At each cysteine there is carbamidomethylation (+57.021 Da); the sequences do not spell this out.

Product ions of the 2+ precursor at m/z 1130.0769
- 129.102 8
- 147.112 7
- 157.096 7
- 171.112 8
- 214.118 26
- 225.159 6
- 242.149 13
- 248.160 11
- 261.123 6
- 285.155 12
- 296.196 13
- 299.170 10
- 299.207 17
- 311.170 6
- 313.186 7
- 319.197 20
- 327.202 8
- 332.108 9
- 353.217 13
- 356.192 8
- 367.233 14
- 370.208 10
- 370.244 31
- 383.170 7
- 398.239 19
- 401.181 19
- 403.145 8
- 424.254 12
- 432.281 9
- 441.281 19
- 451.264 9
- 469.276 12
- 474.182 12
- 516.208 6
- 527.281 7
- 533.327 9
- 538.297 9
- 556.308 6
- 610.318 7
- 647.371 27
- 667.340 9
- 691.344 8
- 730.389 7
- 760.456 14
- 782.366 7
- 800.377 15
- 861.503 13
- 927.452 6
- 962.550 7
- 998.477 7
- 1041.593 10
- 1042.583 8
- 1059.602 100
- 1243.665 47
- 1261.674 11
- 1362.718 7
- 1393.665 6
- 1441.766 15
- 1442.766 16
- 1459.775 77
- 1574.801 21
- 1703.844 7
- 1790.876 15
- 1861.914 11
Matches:
1) GVGLAASEDPTW(+15.99)PTTLNTLATK - 90%
Formula: C99H159N25O35
Monoisotopic mass: 2258.1430 Da
Error: -1.7 ppm
Intensity explained: 84%
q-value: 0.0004
Precursor neutral mass: 2258.139 Da
Peak identities:
ion	m/z
a_2	129.102
y_1	147.112
b_2	157.096
internal-GL	171.112
b_3	214.118
internal-GLA	242.149
y_2	248.160
a_4	299.207
internal-GLAA	313.186
y_3	319.197
b_4	327.202
internal-SED	332.108
a_5	370.244
internal-PTW(+15.99)-H2O	383.170
b_5	398.239
internal-PTW(+15.99)	401.181
internal-ASED	403.145
y_4	432.281
a_6	441.281
b_6-H2O	451.264
b_6	469.276
internal-DPTW(+15.99)	516.208
internal-PTTLN	527.281
y_5	533.327
b_7-H2O	538.297
b_7	556.308
y_6	647.371
b_8-H2O	667.340
y_13²⁺	730.389
y_7	760.456
b_9-H2O	782.366
b_9	800.377
y_8	861.503
y_9	962.550
b_11	998.477
y_10-H2O	1041.593
y_10-NH3	1042.583
y_10	1059.602
y_11-H2O	1243.665
y_11	1261.674
y_12	1362.718
y_13-H2O	1441.766
y_13-H2O isotope	1442.766
y_13	1459.775
y_14	1574.801
y_15	1703.844
y_16	1790.876
y_17	1861.914

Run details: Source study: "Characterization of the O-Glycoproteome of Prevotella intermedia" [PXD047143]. The sample comes from Prevotella intermedia ATCC 25611 = DSM 20706. Recorded for this sample: strain: ATCC 25611. Peptides were generated by digestion with trypsin. The instrument in this experiment was Orbitrap Fusion Lumos.